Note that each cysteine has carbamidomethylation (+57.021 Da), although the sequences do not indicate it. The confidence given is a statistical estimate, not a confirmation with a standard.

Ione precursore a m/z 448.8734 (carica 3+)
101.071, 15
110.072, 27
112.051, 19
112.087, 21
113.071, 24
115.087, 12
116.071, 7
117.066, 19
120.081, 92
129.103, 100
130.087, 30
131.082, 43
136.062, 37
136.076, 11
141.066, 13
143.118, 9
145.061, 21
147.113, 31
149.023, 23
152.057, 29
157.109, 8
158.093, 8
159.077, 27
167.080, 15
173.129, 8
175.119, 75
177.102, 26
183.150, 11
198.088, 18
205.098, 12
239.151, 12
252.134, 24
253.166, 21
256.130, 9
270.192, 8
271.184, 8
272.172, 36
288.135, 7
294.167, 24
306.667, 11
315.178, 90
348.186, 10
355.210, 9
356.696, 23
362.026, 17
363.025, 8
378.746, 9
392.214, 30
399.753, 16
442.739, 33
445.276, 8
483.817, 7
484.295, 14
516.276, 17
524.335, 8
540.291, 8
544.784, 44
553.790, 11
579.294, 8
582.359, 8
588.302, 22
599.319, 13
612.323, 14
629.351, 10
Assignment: ASGFTAT[Phospho]PSNRR
ID confidence: 0.98
Close rivals: none found
Modifications: phosphorylation on T7
Elemental formula: C52H86N19O21P
Mass error: +0.0 ppm
Bonds covered: 3 of 11
Measured neutral mass: 1343.598 Da
Fragment ions:
101.071, 15 unknown
110.072, 27 unknown
112.051, 19 unknown
112.087, 21 imm. R-NH3
113.071, 24 unknown
115.087, 12 unknown
116.071, 7 unknown
117.066, 19 int SG-CO
120.081, 92 imm. F
129.103, 100 unknown
130.087, 30 unknown
131.082, 43 a2+
136.062, 37 unknown
136.076, 11 unknown
141.066, 13 b2-H2O+
143.118, 9 unknown
145.061, 21 int SG
147.113, 31 unknown
149.023, 23 unknown
152.057, 29 unknown
157.109, 8 y1-H2O+
158.093, 8 y1-NH3+
159.077, 27 b2+
167.080, 15 unknown
173.129, 8 unknown
175.119, 75 y1+
177.102, 26 int GF-CO
183.150, 11 unknown
198.088, 18 b3-H2O+
205.098, 12 int GF
239.151, 12 unknown
252.134, 24 unknown
253.166, 21 unknown
256.130, 9 unknown
270.192, 8 unknown
271.184, 8 unknown
272.172, 36 unknown
288.135, 7 unknown
294.167, 24 unknown
306.667, 11 y5-NH3++
315.178, 90 y5++
348.186, 10 unknown
355.210, 9 unknown
356.696, 23 y6-H3PO4++
362.026, 17 unknown
363.025, 8 unknown
378.746, 9 unknown
392.214, 30 y7-H3PO4++
399.753, 16 unknown
442.739, 33 y8-H3PO4++
445.276, 8 unknown
483.817, 7 unknown
484.295, 14 unknown
516.276, 17 y9-H3PO4++
524.335, 8 unknown
540.291, 8 unknown
544.784, 44 y10-H3PO4++
553.790, 11 unknown
579.294, 8 unknown
582.359, 8 unknown
588.302, 22 y11-H3PO4++
599.319, 13 unknown
612.323, 14 y5-NH3+
629.351, 10 y5+

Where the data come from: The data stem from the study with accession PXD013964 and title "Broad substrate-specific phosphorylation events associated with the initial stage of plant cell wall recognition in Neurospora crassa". organism=Neurospora crassa. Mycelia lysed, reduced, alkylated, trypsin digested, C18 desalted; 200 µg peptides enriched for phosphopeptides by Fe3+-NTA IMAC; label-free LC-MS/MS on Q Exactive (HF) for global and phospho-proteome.